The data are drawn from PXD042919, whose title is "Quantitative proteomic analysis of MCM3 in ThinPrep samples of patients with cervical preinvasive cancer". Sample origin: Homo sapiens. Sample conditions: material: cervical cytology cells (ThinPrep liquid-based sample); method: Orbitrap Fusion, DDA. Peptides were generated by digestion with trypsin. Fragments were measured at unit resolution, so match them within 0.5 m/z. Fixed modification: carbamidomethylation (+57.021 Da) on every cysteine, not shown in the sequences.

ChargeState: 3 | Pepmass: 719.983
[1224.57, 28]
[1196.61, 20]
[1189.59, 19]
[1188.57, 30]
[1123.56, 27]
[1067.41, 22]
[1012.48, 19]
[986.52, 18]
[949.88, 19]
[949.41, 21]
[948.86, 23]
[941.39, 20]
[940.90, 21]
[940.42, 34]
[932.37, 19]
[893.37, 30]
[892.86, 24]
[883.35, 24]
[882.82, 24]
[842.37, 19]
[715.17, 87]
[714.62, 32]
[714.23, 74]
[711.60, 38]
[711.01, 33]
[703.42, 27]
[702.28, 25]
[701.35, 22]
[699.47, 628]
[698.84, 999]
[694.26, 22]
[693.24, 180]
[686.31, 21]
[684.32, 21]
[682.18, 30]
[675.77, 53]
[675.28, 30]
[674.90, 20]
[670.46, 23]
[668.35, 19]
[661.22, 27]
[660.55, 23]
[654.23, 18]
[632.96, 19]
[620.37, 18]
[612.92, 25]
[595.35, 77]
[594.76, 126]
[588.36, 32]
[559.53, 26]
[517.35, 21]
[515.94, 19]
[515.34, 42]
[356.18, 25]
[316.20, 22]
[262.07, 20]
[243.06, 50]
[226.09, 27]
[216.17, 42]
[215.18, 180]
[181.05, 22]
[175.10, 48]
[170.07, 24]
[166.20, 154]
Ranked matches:
1. NM[+15.9949]DCYCRIPACIAGERR: 90%
PTMs: oxidation on M2
Molecular formula: C85H140N30O28S4
Calculated monoisotopic mass: 2156.9336 Da
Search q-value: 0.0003
Protein: Neutrophil defensin 3 (DEFA3, P59666)
Location: 63-79
Species: Homo sapiens
Measured neutral mass: 2156.927 Da
Annotated peaks: y2(2+) at 166.20, y14(3+) at 594.76, y1 at 175.10, y9(2+) at 515.34, y5 at 588.36, y15(2+) at 948.86, y6 at 701.35, y4 at 517.35, b2 at 262.07